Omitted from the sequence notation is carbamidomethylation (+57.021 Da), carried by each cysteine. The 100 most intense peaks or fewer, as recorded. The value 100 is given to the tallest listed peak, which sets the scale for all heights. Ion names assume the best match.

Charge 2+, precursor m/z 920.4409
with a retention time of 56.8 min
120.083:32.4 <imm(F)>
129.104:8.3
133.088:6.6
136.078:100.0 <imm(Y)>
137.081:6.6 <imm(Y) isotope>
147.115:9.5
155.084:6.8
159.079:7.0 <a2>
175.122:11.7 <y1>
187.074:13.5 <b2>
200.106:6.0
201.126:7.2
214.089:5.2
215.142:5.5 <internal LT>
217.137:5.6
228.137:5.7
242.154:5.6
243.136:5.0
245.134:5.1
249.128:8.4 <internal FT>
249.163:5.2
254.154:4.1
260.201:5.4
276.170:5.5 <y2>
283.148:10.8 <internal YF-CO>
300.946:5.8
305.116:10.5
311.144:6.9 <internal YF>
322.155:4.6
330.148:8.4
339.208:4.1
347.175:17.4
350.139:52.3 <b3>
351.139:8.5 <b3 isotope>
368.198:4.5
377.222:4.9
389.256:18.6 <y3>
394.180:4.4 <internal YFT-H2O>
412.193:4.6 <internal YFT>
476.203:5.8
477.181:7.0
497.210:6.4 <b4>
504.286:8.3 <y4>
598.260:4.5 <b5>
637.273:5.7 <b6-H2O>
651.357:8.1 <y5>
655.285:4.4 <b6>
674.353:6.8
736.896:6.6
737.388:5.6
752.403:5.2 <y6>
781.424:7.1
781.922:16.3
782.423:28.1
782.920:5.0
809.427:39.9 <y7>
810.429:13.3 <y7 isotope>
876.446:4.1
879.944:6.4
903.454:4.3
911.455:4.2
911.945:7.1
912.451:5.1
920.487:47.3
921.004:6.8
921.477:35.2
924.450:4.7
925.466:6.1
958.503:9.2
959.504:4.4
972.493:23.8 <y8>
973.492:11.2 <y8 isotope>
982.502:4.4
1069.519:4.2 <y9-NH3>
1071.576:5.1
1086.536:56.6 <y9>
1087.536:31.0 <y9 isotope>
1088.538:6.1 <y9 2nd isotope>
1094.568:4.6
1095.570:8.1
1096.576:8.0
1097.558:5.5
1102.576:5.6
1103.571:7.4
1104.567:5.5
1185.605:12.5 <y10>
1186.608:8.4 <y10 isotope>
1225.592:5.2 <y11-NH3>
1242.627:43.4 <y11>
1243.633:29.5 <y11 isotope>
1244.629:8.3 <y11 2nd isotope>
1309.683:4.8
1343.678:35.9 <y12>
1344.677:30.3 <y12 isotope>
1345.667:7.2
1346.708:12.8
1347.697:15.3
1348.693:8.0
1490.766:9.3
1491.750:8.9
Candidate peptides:
#1 DAYFTGVNYGTFDLTR (confident)
Calculated mass: 1838.8475 Da
Measured neutral mass: 1838.867 Da
Order taken from the database: D1-A2

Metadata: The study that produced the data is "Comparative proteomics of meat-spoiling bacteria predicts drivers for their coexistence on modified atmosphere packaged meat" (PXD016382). Experimental condition: material: bacterial cells; medium: meat simulation medium; time: exponential growth phase. Proteins were proteolysed with trypsin. Instrument: Q Exactive HF-X, HCD.